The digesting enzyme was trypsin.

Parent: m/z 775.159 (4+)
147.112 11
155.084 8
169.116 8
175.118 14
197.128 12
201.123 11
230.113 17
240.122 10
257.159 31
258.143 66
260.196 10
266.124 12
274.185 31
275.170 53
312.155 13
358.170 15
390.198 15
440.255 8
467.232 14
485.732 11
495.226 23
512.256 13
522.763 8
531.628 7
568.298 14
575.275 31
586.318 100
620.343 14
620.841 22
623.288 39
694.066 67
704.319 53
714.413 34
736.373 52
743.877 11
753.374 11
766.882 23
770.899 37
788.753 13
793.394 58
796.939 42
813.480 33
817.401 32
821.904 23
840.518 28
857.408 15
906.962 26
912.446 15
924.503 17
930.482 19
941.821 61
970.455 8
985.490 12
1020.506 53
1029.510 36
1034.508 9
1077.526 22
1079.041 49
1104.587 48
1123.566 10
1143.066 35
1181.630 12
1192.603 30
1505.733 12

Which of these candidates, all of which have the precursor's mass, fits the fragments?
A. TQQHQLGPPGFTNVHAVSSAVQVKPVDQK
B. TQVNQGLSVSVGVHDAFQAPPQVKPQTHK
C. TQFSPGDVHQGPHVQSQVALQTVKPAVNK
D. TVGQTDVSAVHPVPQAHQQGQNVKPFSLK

Best fit: A
Totals of matched b and y ions: 26 for A, 2 for B, 2 for C and 5 for D.

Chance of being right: 0.99
Peak annotations:
| m/z | ion |
|---|---|
| 147.112 | y1 |
| 275.170 | y2 |
| 390.198 | y3 |
| 586.318 | y5 |
| 714.413 | y6 |
| 813.480 | y7 |
| 796.939 | y15^2 |
| 531.628 | y15^3 |
| 1104.587 | y21^2 |
| 1181.630 | y23^2 |
| 230.113 | b2 |
| 358.170 | b3 |
| 495.226 | b4 |
| 623.288 | b5 |
| 736.373 | b6 |
| 793.394 | b7 |
| 522.763 | b10^2 |
| 1505.733 | b14 |
| 753.374 | b14^2 |
| 821.904 | b15^2 |
| 906.962 | b17^2 |
| 1029.510 | b20^2 |
| 1079.041 | b21^2 |
| 1143.066 | b22^2 |
| 1192.603 | b23^2 |
| 941.821 | b27^3 |
| 257.159 | y2-H2O |
| 258.143 | y2-NH3 |
| 924.503 | y8-NH3 |
| 485.732 | b9-NH3^2 |
| 1020.506 | b20-H2O^2 |
| 467.232 | a4 |
| 770.899 | parent-NH3^4 |
| 197.128 | int. PV |
| 266.124 | int. QH |
| 312.155 | int. PVD |